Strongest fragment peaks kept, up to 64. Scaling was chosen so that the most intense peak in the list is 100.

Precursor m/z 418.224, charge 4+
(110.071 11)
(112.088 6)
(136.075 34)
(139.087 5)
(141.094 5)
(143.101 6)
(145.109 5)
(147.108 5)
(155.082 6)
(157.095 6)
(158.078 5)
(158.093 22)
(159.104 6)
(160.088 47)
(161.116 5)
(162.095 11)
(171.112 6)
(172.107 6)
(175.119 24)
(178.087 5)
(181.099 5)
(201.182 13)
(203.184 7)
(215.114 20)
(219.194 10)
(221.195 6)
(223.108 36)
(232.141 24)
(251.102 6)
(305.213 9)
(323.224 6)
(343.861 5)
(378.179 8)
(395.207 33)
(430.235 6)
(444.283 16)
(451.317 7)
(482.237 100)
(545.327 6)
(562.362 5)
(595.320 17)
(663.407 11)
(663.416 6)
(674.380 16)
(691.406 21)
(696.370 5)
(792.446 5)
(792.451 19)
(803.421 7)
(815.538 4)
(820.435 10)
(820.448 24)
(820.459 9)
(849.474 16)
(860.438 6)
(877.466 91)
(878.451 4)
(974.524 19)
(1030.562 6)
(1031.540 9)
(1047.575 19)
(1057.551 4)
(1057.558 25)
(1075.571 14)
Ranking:
1. (itraq8)-RTEEGPTLSYGR - very strong, 99%
Formula: C64[13C]7H116N21[15N]O24
Intensity explained: 70%
Bond coverage: 10 of 11
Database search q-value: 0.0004
Neutral mass: 1668.867 Da
Stretches of unproven order: R1-T2
Fragment annotation: 112.088 [R-NH3 immonium] | 136.075 [Y immonium] | 155.082 [int GP] | 158.093 [y1-NH3] | 175.119 [y1] | 215.114 [y2-NH3] | 223.108 [int SY-CO] | 232.141 [y2] | 251.102 [int SY] | 305.213 [whole tag] | 378.179 [y3-NH3] | 395.207 [y3] | 430.235 [b5-H2O^2+] | 482.237 [y4] | 562.362 [b2] | 595.320 [y5] | 663.407 [a3] | 674.380 [b3-NH3] | 691.406 [b3] | 696.370 [y6] | 792.451 [a4] | 803.421 [b4-NH3] | 820.448 [b4] | 849.474 [a5] | 860.438 [b5-NH3] | 877.466 [b5] | 974.524 [b6] | 1047.575 [a7] | 1057.558 [b7-H2O] | 1075.571 [b7]

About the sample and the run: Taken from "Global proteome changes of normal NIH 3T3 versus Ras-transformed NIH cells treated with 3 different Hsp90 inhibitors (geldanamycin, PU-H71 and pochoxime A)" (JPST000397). The sample originates from Mus musculus. The peptides come from proteins digested with trypsin. The instrument in this experiment was TripleTOF 5600.